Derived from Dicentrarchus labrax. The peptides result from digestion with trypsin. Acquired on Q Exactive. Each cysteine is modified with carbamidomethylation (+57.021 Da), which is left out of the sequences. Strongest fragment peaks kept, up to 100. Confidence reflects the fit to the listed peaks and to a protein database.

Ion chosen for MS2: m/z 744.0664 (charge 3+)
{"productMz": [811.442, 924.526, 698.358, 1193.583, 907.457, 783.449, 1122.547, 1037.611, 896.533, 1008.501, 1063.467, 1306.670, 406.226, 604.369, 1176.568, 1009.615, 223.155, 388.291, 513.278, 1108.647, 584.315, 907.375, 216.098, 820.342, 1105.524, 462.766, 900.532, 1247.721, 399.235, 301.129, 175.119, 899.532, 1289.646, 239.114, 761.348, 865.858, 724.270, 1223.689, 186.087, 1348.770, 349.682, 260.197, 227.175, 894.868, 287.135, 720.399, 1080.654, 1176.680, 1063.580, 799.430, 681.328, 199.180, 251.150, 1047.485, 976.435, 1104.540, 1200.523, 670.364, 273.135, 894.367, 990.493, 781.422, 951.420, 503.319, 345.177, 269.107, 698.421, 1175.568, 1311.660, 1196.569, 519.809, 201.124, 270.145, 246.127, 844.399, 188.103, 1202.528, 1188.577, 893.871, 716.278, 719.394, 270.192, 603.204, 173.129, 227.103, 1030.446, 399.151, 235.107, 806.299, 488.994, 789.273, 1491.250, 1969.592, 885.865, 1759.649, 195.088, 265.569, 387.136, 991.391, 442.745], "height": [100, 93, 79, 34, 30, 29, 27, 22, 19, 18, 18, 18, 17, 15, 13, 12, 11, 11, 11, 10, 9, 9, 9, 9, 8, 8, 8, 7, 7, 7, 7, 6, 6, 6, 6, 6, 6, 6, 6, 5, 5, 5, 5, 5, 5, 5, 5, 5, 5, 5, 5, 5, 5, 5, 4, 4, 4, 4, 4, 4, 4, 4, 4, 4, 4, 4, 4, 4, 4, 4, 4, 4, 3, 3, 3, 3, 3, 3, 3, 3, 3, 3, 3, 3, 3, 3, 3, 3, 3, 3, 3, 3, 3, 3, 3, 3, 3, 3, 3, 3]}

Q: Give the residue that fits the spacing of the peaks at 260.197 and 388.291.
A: Gap 128.094: lysine (K), residue mass 128.095.

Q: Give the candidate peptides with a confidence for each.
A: RLENANILIANTGMDTDKIK
Confidence: 99%
Also possible: -

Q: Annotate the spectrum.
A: y2 at 260.197, y3 at 388.291, y4 at 503.319, y5 at 604.369, y6 at 719.394, y8 at 907.457, y9 at 1008.501, y10 at 1122.547, y11 at 1193.583, y12 at 1306.670, b2 at 270.192, b3 at 399.235, b4 at 513.278, b5 at 584.315, b6 at 698.358, b6^2 at 349.682, b7 at 811.442, b7^2 at 406.226, b8 at 924.526, b8^2 at 462.766, b9 at 1037.611, b10 at 1108.647, y9-18 at 990.493, y10-18 at 1104.540, y10-17 at 1105.524, y11-18 at 1175.568, y12-17 at 1289.646, b6-17 at 681.328, a6 at 670.364, a7 at 783.449, a8 at 896.533, a9 at 1009.615, a10 at 1080.654, internal NA at 186.087, internal NT-28 at 188.103, internal IL-28 at 199.180, internal NT at 216.098, internal IL at 227.175, internal ANT at 287.135, internal TDK at 345.177

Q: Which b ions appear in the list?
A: b2, b3, b4, b5, b6, b7, b8, b9 and b10.

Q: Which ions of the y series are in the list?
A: y2, y3, y4, y5, y6, y8, y9, y10, y11 and y12.